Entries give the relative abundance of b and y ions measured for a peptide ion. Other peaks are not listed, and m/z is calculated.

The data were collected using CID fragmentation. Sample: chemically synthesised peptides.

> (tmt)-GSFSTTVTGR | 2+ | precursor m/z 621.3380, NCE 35
pic 175.119 intensité 3 y_1
pic 232.140 intensité 10 y_2
pic 287.192 intensité 13 b_1
pic 333.188 intensité 13 y_3
pic 374.224 intensité 33 b_2
pic 432.257 intensité 17 y_4
pic 434.730 intensité 7 y_8 2+
pic 478.246 intensité 7 y_9 2+
pic 521.292 intensité 40 b_3
pic 533.304 intensité 30 y_5
pic 608.324 intensité 40 b_4
pic 634.352 intensité 23 y_6
pic 709.372 intensité 37 b_5
pic 721.384 intensité 47 y_7
pic 810.419 intensité 83 b_6
pic 868.452 intensité 47 y_8
pic 909.488 intensité 100 b_7
pic 955.484 intensité 27 y_9
pic 1010.536 intensité 57 b_8
pic 1067.557 intensité 60 b_9

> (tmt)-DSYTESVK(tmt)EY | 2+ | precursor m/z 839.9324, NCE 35
pic 345.197 intensité 18 b_1
pic 432.229 intensité 10 b_2
pic 595.292 intensité 12 b_3
pic 668.382 intensité 29 y_3
pic 684.874 intensité 49 b_8 2+
pic 696.340 intensité 12 b_4
pic 749.396 intensité 100 b_9 2+
pic 767.450 intensité 13 y_4
pic 825.383 intensité 26 b_5
pic 854.482 intensité 28 y_5
pic 912.415 intensité 10 b_6
pic 983.525 intensité 15 y_6
pic 1011.483 intensité 15 b_7
pic 1084.572 intensité 22 y_7
pic 1247.636 intensité 12 y_8
pic 1334.668 intensité 22 y_9

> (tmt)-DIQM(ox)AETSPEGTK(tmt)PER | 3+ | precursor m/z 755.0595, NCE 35
pic 345.197 intensité 20 b_1
pic 379.740 intensité 4 y_4 2+
pic 401.214 intensité 21 y_3
pic 430.264 intensité 14 y_5 2+
pic 458.281 intensité 80 b_2
pic 523.296 intensité 1 y_7 2+
pic 571.822 intensité 49 y_8 2+
pic 586.340 intensité 29 b_3
pic 615.338 intensité 29 y_9 2+
pic 665.862 intensité 100 y_10 2+
pic 730.383 intensité 8 y_11 2+
pic 733.375 intensité 10 b_4
pic 758.472 intensité 2 y_4
pic 765.902 intensité 14 y_12 2+
pic 804.412 intensité 10 b_5
pic 839.419 intensité 4 y_13 2+
pic 859.520 intensité 4 y_5
pic 903.449 intensité 9 y_14 2+
pic 916.541 intensité 14 y_6
pic 931.982 intensité 32 b_13 2+
pic 933.455 intensité 38 b_6
pic 959.991 intensité 25 y_15 2+
pic 1034.503 intensité 6 b_7
pic 1045.030 intensité 41 b_15 2+
pic 1045.584 intensité 49 y_7
pic 1121.535 intensité 9 b_8
pic 1142.637 intensité 35 y_8
pic 1229.669 intensité 9 y_9
pic 1330.716 intensité 8 y_10
pic 1347.630 intensité 15 b_10
pic 1404.651 intensité 1 b_11

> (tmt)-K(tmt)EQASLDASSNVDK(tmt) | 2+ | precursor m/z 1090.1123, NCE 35
pic 376.276 intensité 34 y_1
pic 491.303 intensité 7 y_2
pic 587.428 intensité 12 b_1
pic 589.317 intensité 1 y_9 2+
pic 590.371 intensité 3 y_3
pic 615.858 intensité 2 b_7 2+
pic 704.414 intensité 3 y_4
pic 716.471 intensité 9 b_2
pic 791.446 intensité 5 y_5
pic 795.430 intensité 4 b_11 2+
pic 844.529 intensité 10 b_3
pic 878.478 intensité 8 y_6
pic 902.478 intensité 14 b_13 2+
pic 915.566 intensité 14 b_4
pic 949.515 intensité 78 y_7
pic 1002.598 intensité 15 b_5
pic 1064.542 intensité 9 y_8
pic 1115.682 intensité 11 b_6
pic 1177.626 intensité 5 y_9
pic 1230.709 intensité 100 b_7
pic 1264.658 intensité 16 y_10
pic 1301.747 intensité 12 b_8
pic 1335.695 intensité 8 y_11
pic 1388.779 intensité 4 b_9
pic 1463.754 intensité 6 y_12
pic 1475.811 intensité 4 b_10
pic 1589.854 intensité 4 b_11
pic 1592.797 intensité 9 y_13
pic 1688.922 intensité 5 b_12
pic 1803.949 intensité 59 b_13

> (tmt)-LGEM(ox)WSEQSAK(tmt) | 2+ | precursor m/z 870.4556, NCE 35
pic 343.254 intensité 33 b_1
pic 376.276 intensité 87 y_1
pic 400.276 intensité 15 b_2
pic 447.313 intensité 70 y_2
pic 529.318 intensité 96 b_3
pic 532.782 intensité 4 y_7 2+
pic 534.345 intensité 54 y_3
pic 606.300 intensité 4 y_8 2+
pic 662.403 intensité 100 y_4
pic 670.821 intensité 4 y_9 2+
pic 676.354 intensité 31 b_4
pic 699.332 intensité 31 y_10 2+
pic 791.446 intensité 58 y_5
pic 878.478 intensité 54 y_6
pic 949.465 intensité 18 b_6
pic 1064.557 intensité 57 y_7
pic 1078.508 intensité 49 b_7
pic 1206.566 intensité 25 b_8
pic 1211.593 intensité 48 y_8
pic 1293.598 intensité 28 b_9
pic 1340.635 intensité 9 y_9
pic 1364.635 intensité 37 b_10
pic 1397.657 intensité 45 y_10

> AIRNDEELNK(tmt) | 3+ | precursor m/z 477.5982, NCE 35
pic 185.128 intensité 2 b_2
pic 228.140 intensité 3 b_4 2+
pic 245.663 intensité 14 y_2 2+
pic 302.205 intensité 31 y_3 2+
pic 341.230 intensité 3 b_3
pic 350.175 intensité 4 b_6 2+
pic 366.726 intensité 5 y_4 2+
pic 376.276 intensité 45 y_1
pic 414.696 intensité 32 b_7 2+
pic 431.248 intensité 3 y_5 2+
pic 455.272 intensité 6 b_4
pic 471.238 intensité 35 b_8 2+
pic 488.761 intensité 1 y_6 2+
pic 490.319 intensité 100 y_2
pic 528.259 intensité 37 b_9 2+
pic 545.783 intensité 2 y_7 2+
pic 570.299 intensité 3 b_5
pic 603.403 intensité 12 y_3
pic 623.833 intensité 6 y_8 2+
pic 699.342 intensité 7 b_6
pic 732.445 intensité 1 y_4
pic 828.385 intensité 42 b_7
pic 941.469 intensité 8 b_8

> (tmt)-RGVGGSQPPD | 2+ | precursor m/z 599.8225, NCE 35
pic 231.098 intensité 34 y_2
pic 328.150 intensité 90 y_3
pic 328.706 intensité 18 b_5 2+
pic 372.222 intensité 4 b_6 2+
pic 386.271 intensité 3 b_1
pic 436.251 intensité 51 b_7 2+
pic 443.293 intensité 5 b_2
pic 456.209 intensité 1 y_4
pic 484.777 intensité 75 b_8 2+
pic 533.304 intensité 41 b_9 2+
pic 542.361 intensité 47 b_3
pic 543.241 intensité 19 y_5
pic 599.383 intensité 2 b_4
pic 656.404 intensité 2 b_5
pic 657.284 intensité 2 y_7
pic 743.436 intensité 11 b_6
pic 756.352 intensité 2 y_8
pic 813.374 intensité 1 y_9
pic 871.495 intensité 100 b_7
pic 968.547 intensité 3 b_8